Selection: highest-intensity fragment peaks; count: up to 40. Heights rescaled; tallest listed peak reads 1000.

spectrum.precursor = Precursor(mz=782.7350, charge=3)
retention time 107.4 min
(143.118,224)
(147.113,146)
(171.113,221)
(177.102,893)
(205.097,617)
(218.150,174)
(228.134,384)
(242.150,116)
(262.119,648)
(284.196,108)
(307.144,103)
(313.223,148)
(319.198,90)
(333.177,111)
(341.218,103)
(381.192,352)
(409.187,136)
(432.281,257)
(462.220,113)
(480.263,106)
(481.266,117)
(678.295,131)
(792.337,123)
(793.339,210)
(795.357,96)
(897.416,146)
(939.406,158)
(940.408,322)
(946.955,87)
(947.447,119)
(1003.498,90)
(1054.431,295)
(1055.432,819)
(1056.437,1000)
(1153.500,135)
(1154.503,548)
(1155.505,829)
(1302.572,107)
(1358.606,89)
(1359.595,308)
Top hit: VAGLLVLNYSHDYNHW[Dioxidation]LATK, probability 35%
Peaks accounted for:
* 143.118 = a2
* 147.113 = y1
* 171.113 = b2
* 228.134 = b3
* 313.223 = a4
* 319.198 = y3
* 341.218 = b4
* 432.281 = y4
* 897.416 = y14++
* 946.955 = y15++
* 1003.498 = y16++

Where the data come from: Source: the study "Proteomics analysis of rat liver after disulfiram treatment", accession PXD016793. Sample organism: Rattus norvegicus. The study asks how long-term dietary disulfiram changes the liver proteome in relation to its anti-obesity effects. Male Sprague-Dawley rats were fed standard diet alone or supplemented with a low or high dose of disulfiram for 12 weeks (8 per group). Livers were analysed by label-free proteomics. Experimental condition: strain: Sprague-Dawley; material: liver; treatment: disulfiram; dose: 100 mg/kg body weight; medium: standard diet; time: 12 weeks. Proteolysis: trypsin. The measurements used Q Exactive as the mass spectrometer and HCD for fragmentation.